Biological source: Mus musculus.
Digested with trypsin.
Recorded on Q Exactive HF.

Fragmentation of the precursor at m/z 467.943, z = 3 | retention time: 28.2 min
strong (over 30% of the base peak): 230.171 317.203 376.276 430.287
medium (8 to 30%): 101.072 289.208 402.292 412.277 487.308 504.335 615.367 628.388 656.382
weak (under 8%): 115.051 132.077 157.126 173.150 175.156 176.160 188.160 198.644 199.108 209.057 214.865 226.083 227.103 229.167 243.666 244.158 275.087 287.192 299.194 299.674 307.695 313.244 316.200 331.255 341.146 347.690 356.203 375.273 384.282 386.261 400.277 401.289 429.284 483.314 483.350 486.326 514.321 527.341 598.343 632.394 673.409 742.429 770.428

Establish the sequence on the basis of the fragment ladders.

The precursor m/z of 467.943 at charge 3+ translates to a neutral mass of 1400.807 Da.

Reading from the C-terminal end, the y series starts at water plus a proton (19.018):
y1 376.276: +357.258 = K(+229.16)
y2 504.335: +128.059 = Q
y3 632.394: +128.059 = Q
From the end of the y ladder to the whole peptide (MH+): 769.42 = an unassigned stretch

b series, N-terminal end first, starting from the mass of a proton (1.007):
b1 317.203: +316.196 = S with the terminal +229.16
b2 430.287: +113.084 = L/I
b3 527.341: +97.054 = P
b4 656.382: +129.041 = E
b5 770.428: +114.046 = N
From the last b ion up to MH+ less water: 613.38 = an unassigned stretch

Matched to (tmt)-SLPENQQK(tmt), 1400.803 Da calc. The ladders do not distinguish L from I.

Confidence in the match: 0.99
Interpreted peaks:
| m/z | ion |
|---|---|
| 376.276 | y1 |
| 504.335 | y2 |
| 632.394 | y3 |
| 317.203 | b1 |
| 430.287 | b2 |
| 527.341 | b3 |
| 656.382 | b4 |
| 770.428 | b5 |
| 486.326 | y2-H2O |
| 487.308 | y2-NH3 |
| 244.158 | y2-NH3++ |
| 615.367 | y3-NH3 |
| 412.277 | b2-H2O |
| 289.208 | a1 |
| 402.292 | a2 |
| 628.388 | a4 |
| 742.429 | a5 |
| 199.108 | internal-PE-CO |
| 227.103 | internal-PE |
| 341.146 | internal-PEN |
| 101.072 | immonium Q |
| 230.171 | whole tag |